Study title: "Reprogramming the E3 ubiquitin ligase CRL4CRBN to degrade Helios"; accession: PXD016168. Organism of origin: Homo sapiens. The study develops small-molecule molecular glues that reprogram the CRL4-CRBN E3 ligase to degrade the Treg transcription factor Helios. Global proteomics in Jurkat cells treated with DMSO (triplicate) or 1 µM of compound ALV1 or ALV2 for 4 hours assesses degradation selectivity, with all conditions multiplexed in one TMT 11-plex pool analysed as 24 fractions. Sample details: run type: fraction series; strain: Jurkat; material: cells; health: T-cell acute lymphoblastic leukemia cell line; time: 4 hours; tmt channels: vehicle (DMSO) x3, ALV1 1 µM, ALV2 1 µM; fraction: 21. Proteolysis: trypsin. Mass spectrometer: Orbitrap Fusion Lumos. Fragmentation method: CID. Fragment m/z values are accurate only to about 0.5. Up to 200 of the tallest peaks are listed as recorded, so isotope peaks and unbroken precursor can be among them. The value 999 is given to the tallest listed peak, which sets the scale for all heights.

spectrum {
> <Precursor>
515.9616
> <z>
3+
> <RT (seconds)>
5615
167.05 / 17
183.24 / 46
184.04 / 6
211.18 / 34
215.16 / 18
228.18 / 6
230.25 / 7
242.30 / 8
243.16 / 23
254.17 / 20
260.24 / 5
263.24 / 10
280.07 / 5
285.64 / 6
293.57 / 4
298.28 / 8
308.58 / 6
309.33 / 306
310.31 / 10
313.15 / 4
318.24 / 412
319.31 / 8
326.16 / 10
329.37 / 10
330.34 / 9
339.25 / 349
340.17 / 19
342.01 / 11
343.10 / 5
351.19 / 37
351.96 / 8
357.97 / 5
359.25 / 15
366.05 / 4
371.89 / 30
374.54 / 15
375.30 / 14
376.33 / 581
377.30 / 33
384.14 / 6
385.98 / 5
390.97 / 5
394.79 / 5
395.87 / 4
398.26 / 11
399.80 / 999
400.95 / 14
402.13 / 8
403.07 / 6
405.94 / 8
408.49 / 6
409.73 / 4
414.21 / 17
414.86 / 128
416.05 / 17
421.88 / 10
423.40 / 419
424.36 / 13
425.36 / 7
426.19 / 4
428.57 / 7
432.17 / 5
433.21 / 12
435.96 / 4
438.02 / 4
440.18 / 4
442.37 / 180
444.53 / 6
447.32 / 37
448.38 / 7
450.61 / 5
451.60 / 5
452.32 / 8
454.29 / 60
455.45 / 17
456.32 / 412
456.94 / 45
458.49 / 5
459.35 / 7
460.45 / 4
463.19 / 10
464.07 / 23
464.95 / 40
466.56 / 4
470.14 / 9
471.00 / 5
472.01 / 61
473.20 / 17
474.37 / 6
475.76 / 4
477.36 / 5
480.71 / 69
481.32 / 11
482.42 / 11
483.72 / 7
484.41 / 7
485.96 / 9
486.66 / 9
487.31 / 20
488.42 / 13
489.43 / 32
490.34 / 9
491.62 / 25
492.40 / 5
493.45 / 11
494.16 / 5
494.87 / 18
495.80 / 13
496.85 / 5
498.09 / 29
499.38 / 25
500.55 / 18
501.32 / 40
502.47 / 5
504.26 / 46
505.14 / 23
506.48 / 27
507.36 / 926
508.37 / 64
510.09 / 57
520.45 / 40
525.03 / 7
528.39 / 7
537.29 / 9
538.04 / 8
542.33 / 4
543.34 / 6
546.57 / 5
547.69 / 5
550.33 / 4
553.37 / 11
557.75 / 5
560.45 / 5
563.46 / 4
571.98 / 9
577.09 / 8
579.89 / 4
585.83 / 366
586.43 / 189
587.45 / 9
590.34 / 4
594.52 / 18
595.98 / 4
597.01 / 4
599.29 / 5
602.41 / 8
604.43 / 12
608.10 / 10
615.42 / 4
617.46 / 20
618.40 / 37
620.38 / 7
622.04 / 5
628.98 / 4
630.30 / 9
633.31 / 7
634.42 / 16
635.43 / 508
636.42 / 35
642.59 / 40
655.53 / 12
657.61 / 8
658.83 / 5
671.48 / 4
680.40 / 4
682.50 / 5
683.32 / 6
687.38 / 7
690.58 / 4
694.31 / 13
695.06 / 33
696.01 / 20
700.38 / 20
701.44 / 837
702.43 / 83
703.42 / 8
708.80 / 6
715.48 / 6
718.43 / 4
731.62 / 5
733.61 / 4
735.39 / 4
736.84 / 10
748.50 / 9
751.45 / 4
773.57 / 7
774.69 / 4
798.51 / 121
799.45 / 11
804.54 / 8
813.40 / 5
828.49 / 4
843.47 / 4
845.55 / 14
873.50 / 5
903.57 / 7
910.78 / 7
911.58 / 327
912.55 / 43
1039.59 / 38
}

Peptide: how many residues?
9 amino acid residues.

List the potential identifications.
{"(tmt)-EQVDPLQMK(tmt)": "99%"}

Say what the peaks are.
y3^2 (318.24); b4^2 (351.19); y1 (376.33); y1 isotope (377.30); b5^2 (399.80); y5^2 (423.40); b6-H2O^2 (447.32); b6^2 (456.32); b2 (487.31); y2-H2O (489.43); y2-H2O isotope (490.34); y2 (507.36); y2 isotope (508.37); b7^2 (520.45); b8^2 (585.83); b3 (586.43); b3 isotope (587.45); y3-NH3 (618.40); y3 (635.43); y3 isotope (636.42); b4 (701.44); b4 isotope (702.43); b5 (798.51); b5 isotope (799.45); b6 (911.58); b6 isotope (912.55); b7 (1039.59)

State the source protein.
Microtubule-actin cross-linking factor 1, isoforms 6/7 (MACF1, O94854), residues 1409 to 1417.

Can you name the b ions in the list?
b2, b3, b4, b5, b6, b7 and b8.

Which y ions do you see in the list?
y1, y2, y3 and y5.

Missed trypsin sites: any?
None were missed.